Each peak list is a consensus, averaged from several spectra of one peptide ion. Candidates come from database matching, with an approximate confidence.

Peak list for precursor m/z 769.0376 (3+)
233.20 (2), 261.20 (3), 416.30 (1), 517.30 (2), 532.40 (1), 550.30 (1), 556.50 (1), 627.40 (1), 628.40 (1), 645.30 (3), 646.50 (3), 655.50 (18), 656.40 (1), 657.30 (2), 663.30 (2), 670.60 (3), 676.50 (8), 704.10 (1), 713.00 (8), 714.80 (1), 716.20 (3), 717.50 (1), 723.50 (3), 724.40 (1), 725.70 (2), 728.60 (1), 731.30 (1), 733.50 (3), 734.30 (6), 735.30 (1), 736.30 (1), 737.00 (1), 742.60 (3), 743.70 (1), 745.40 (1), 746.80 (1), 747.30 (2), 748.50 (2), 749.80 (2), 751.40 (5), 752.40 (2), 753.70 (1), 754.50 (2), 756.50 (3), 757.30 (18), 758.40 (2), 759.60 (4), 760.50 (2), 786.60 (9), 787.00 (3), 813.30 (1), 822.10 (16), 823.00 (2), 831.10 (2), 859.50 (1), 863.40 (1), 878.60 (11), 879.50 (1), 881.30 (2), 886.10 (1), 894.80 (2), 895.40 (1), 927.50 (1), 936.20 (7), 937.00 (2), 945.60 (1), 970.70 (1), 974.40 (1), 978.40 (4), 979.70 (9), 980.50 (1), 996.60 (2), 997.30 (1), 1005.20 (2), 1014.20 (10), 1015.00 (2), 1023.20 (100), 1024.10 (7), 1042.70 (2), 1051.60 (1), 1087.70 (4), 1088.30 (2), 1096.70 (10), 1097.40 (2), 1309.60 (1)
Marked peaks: 261.20 is b2, 655.50 is y12(2+), 713.00 is y13(2+), 716.20 is b7-H2O, 734.30 is b7, 735.30 is b7 M+1, 786.60 is y14(2+), 822.10 is y15(2+) or b15-H2O(2+), 878.60 is y16(2+), 936.20 is y17(2+), 978.40 is b9-H2O, 979.70 is y18(2+), 996.60 is b9, 1014.20 is y19-H2O(2+), 1023.20 is y19(2+), 1042.70 is b19-H2O(2+), 1087.70 is y20-H2O(2+), 1096.70 is y20(2+)
Candidate: IFSSDLAFDPTHDTLQTPDGK
Conf.: 99%
Modified residues: none
Chemical formula: C102H153N25O36
Theoretical neutral mass: 2304.0910 Da
Matched intensity: 61%
Organism: Schizosaccharomyces pombe

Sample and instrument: Source organism: Schizosaccharomyces pombe. Precursor fragmentation: CID. Fragments were measured at unit resolution, so match them within 0.5 m/z.